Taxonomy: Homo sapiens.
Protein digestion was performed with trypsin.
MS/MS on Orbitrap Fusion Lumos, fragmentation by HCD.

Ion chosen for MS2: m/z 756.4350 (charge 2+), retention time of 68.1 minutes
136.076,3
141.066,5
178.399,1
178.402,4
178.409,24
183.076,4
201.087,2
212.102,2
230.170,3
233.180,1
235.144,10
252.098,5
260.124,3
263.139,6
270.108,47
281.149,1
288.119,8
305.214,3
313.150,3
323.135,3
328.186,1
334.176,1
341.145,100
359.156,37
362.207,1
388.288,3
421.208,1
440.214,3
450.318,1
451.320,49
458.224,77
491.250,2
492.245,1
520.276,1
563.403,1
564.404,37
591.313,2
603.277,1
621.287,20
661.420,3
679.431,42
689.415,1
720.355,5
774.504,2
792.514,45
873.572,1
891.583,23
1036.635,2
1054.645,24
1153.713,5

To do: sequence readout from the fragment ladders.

The neutral mass calculated from the precursor m/z 756.4350 and charge 2+ is 1510.855 Da.

y ions read from the C-terminal end; the starting point is water plus a proton (19.018):
y1 451.320: +432.302 = K(+304.21)
y2 564.404: +113.084 = L/I
y3 679.431: +115.027 = D
y4 792.514: +113.083 = L/I
y5 891.583: +99.069 = V
y6 1054.645: +163.062 = Y
y7 1153.713: +99.068 = V
What remains between the final y ion and the whole peptide (MH+)? 358.15 = a stretch that the mass alone does not identify

Beginning at a proton (1.007), read the b ions from the N-terminus:
b2 201.087: +200.080 = tentatively A + E, order unknown
b3 288.119: +87.032 = S
b4 359.156: +71.037 = A
b5 458.224: +99.068 = V
b6 621.287: +163.063 = Y
b7 720.355: +99.068 = V

These steps get as far as [200.080]SAVYVLDLK(tmtpro), leaving the gaps open. Read L as L or I.

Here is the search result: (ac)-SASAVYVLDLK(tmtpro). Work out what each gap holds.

Gap 200.080 -> (ac)-SA (200.080)
Its calculated mass is 1510.857 Da, and the precursor gives 1510.855.

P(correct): 99%
Assigned peaks:
m/z 341.145: b4-H2O+
m/z 458.224: b5+
m/z 451.320: y1+
m/z 270.108: b3-H2O+
m/z 792.514: y4+
m/z 679.431: y3+
m/z 564.404: y2+
m/z 359.156: b4+
m/z 1054.645: y6+
m/z 891.583: y5+
m/z 621.287: b6+
m/z 235.144: VY-CO internal
m/z 288.119: b3+
m/z 263.139: VY internal
m/z 1153.713: y7+
m/z 720.355: b7+
m/z 183.076: b2-H2O+
m/z 440.214: b5-H2O+
m/z 305.214: intact tag
m/z 260.124: a3+
m/z 136.076: imm Y
m/z 661.420: y3-H2O+
m/z 774.504: y4-H2O+
m/z 201.087: b2+
m/z 491.250: YVLD internal
m/z 1036.635: y6-H2O+
m/z 328.186: VLD internal
m/z 603.277: b6-H2O+
m/z 421.208: SAVY internal
m/z 334.176: AVY internal
m/z 362.207: VYV internal
m/z 873.572: y5-H2O+